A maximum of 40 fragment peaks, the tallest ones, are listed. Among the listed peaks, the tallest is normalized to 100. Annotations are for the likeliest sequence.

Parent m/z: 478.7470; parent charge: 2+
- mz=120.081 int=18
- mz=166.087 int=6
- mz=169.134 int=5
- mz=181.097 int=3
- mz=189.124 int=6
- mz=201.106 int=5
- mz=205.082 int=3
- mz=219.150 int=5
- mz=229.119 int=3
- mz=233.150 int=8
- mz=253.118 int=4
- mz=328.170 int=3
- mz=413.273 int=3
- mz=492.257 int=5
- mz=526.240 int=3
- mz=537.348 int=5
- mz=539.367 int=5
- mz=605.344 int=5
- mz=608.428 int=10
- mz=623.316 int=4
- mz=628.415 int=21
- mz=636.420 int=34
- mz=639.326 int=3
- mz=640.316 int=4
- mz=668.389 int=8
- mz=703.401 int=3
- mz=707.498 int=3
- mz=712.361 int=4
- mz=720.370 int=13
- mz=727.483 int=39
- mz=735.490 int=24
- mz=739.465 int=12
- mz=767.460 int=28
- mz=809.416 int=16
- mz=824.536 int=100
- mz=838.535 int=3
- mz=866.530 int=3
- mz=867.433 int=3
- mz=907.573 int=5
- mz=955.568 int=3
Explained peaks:
- y_2, 205.082
- y_7, 712.361
- y_8, 809.416
- b_5, 526.240
- b_6, 639.326
- b_8, 867.433
- Imm-F, 120.081
Ranked matches:
1. FPSGHLLDA (fairly confident)
PTMs: none
Chemical formula: C44H65N11O13
Calculated monoisotopic mass: 955.4763 Da
Explained intensity: 12%
Backbone bonds with an ion: 6 of 8
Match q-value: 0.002
Taxon: Homo sapiens
Observed mass: 955.479 Da
Residues whose order the peaks leave open: S3-H5

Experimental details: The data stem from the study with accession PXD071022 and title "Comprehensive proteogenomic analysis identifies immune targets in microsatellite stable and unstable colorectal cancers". The sample comes from Homo sapiens. No protease step here; the peptides were measured undigested. The spectra were recorded on Orbitrap Ascend.